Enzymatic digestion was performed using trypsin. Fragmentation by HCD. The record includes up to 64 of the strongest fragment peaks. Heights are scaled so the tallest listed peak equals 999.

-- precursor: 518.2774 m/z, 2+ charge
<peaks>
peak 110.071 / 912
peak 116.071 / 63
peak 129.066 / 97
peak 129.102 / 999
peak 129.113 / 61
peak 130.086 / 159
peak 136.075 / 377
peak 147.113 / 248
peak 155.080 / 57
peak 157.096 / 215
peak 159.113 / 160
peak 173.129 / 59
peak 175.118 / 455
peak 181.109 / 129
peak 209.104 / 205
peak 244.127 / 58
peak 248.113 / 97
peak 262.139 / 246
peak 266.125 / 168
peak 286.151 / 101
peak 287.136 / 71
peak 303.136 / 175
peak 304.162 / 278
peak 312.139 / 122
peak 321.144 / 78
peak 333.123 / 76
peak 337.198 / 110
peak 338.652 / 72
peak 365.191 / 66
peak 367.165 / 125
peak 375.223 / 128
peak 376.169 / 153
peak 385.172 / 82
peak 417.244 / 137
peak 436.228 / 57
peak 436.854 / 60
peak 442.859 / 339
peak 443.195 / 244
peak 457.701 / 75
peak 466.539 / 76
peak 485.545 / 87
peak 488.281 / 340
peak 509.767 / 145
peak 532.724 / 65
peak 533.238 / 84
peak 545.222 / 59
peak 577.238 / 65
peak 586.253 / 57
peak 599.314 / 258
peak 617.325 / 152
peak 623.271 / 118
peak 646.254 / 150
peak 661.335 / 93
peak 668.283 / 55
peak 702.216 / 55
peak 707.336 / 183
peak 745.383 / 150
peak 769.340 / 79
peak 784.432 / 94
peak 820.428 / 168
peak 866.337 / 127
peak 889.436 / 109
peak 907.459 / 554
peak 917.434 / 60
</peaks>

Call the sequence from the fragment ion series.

The precursor at m/z 518.2774, charge 2+, has a neutral mass of 1034.540 Da.

y-ion series, C-terminus onward, starting at 19.018 (water plus a proton):
y1 147.113: +128.095 = K
y2 262.139: +115.026 = D
y3 375.223: +113.084 = L/I
y 707.336: +332.113 = a stretch of undetermined residues
y 820.428: +113.092 = L/I
y 907.459: +87.031 = S
Subtract the last y ion from the whole peptide (MH+): 128.09 = K

Series: b; read from: N-terminus; start: a proton (1.007):
b 661.335: +660.328 = a stretch of undetermined residues
b 889.436: +228.101 = possibly D + L/I, or E + V, or M + P, or N + N
From the final b ion to the full peptide (MH+, water subtracted): 128.10 = K

These steps get as far as KSL[332.113 Da]LDK, leaving the gaps open. Each L may be isoleucine.

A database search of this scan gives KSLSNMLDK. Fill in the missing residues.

332.113 = SNM (calculated 332.115)
The whole peptide comes to 1034.543 Da, against 1034.540 measured.

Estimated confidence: firm
What each peak is:
m/z 129.102: y1-H2O
m/z 130.086: y1-NH3
m/z 147.113: y1
m/z 244.127: y2-H2O
m/z 262.139: y2
m/z 333.123: SNM internal
m/z 375.223: y3
m/z 436.228: b8-H2O++
m/z 509.767: parent-NH3++
m/z 661.335: b6
m/z 707.336: y6
m/z 820.428: y7
m/z 889.436: b8
m/z 907.459: y8